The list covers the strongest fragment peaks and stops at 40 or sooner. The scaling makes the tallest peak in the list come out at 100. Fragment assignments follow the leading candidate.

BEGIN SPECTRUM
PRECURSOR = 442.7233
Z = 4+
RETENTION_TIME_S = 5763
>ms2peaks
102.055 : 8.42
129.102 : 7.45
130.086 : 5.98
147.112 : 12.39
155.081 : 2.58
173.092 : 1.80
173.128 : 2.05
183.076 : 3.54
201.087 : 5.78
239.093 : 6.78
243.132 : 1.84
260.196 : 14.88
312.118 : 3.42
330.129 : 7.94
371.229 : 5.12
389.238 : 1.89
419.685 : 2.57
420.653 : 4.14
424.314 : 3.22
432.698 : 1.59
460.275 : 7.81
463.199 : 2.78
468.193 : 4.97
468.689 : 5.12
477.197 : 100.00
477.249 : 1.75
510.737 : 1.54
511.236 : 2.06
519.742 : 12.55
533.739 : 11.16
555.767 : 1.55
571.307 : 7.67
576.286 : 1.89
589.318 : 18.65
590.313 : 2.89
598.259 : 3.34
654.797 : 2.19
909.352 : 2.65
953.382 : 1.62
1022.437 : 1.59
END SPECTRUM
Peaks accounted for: 147.112 (y1 +K), 260.196 (y2 +I), 389.238 (y3 +E), 460.275 (y4 +A), 589.318 (y5 +E), 953.382 (b9), 129.102 (y1-H2O), 130.086 (y1-NH3), 371.229 (y3-H2O), 571.307 (y5-H2O), 173.128 (a2), 312.118 (internal EAE-H2O), 330.129 (internal EAE), 102.055 (immonium E)
Top hit: ISTVQEAADLIEAEIK and a calcium ion in place of two protons (+37.947 Da), position not fixed by the fragments (tentative)
Measured neutral mass: 1766.864 Da

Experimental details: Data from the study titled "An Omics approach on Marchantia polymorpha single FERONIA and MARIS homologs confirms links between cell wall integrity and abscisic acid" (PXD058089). Taxonomy: Marchantia polymorpha. Experimental condition: run type: fraction series; material: thallus with rhizoids; pooled conditions: Tak-1, Tak-2, Mpfer-1, Mpmri-1; extract: strong cation exchange fractionation; fraction: SCX fraction 6. Protease used: trypsin. Instrument = Q Exactive Plus; fragmentation = HCD.